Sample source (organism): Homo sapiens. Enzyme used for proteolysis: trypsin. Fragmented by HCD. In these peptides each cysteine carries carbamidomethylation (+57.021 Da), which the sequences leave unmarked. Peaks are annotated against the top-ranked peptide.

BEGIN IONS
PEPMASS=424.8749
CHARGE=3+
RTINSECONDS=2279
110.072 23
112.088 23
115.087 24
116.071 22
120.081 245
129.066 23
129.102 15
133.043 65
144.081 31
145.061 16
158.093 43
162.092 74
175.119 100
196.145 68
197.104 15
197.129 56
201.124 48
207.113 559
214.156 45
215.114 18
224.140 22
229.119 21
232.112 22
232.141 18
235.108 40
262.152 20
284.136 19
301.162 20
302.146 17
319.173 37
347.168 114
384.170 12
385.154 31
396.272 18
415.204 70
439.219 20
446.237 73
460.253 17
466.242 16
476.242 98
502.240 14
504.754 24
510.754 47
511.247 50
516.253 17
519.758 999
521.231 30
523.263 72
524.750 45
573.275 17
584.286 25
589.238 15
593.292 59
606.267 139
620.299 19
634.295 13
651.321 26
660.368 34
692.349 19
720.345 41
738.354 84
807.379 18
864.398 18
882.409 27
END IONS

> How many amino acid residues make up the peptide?
Its length is 12 residues.

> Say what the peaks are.
* 112.088 = imm R-NH3
* 120.081 = imm F
* 145.061 = int. SG
* 158.093 = y1-NH3+
* 175.119 = y1+
* 207.113 = a2+
* 215.114 = y2-NH3+
* 232.141 = y2+
* 235.108 = b2+
* 301.162 = y3-H2O+
* 302.146 = y3-NH3+
* 319.173 = y3+
* 439.219 = y8-NH3++
* 466.242 = y4+
* 476.242 = y9++
* 510.754 = y10-H2O++
* 511.247 = y10-NH3++
* 519.758 = y10++
* 523.263 = y5+
* 584.286 = y11-H2O++
* 593.292 = y11++
* 634.295 = y6-NH3+
* 651.321 = y6+
* 720.345 = y7-H2O+
* 738.354 = y7+
* 807.379 = b8+

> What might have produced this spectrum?
1. SFSGRSQGFSGR: 0.99

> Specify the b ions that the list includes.
b2 and b8.

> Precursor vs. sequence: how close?
Taking 424.8742 as the calculated m/z, the error equals +1.7 ppm.

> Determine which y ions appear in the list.
y1, y2, y3, y4, y5, y6, y7, y9, y10 and y11.

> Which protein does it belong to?
Keratin, type II cytoskeletal 2 oral (KRT76, Q01546), residues 9 to 20.